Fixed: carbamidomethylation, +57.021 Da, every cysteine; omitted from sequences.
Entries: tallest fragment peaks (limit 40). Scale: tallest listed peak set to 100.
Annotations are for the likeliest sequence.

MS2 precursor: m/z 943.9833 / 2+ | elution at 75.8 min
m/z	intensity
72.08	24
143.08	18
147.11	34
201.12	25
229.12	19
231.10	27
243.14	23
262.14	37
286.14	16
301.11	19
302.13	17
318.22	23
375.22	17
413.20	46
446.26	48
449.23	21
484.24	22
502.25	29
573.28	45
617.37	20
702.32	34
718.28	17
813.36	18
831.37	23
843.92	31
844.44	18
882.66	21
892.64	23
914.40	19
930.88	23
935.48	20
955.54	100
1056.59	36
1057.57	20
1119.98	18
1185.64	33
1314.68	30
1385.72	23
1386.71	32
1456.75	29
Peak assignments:
ion	m/z
y1 +K	147.11
y2 +D	262.14
y3 +L	375.22
y4 +A	446.26
y9	955.54
y10 +T	1056.59
y11 +E	1185.64
y12 +E	1314.68
y13 +A	1385.72
y14 +A	1456.75
y16^2 +TE	843.92
b2 +SI	201.12
b5 +TEA	502.25
b6 +A	573.28
b7 +E	702.32
b8 +E	831.37
b4-H2O	413.20
b5-H2O	484.24
b8-H2O	813.36
b9-H2O	914.40
precursor-NH3^2	935.48
int LD	229.12
int TEA	302.13
Imm-V	72.08
Peptide: SITEAAEETPELAVALDK
How sure: confident, 99%
Modifications: none; Formula: C81H135N19O32; Error: -0.0 ppm; Bond coverage: 11 of 17; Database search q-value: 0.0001; Source protein: Ribulose bisphosphate carboxylase (rbcL, I3R375); Protein's organism: Haloferax mediterranei; Observed mass: 1885.952 Da; Order taken from the database: S1-I2, T3-E4, P10-V14

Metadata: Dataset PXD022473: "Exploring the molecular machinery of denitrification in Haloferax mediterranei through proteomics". The sample was obtained from Haloferax mediterranei ATCC 33500. Sample details: strain: R-4 (ATCC 33500); material: membrane fraction (detergent micelles); genotype: wild type; treatment: anaerobic with 50 mM nitrate (denitrifying); time: 6 days anaerobic incubation; medium: 20% salt water with 0.5% yeast extract; extract: Triton X-100 solubilised membrane proteins; method: reversed-phase peptide LC, positive ESI QTOF, Auto MS/MS. Proteins were cut into peptides with trypsin. Fragmentation was carried out by CID.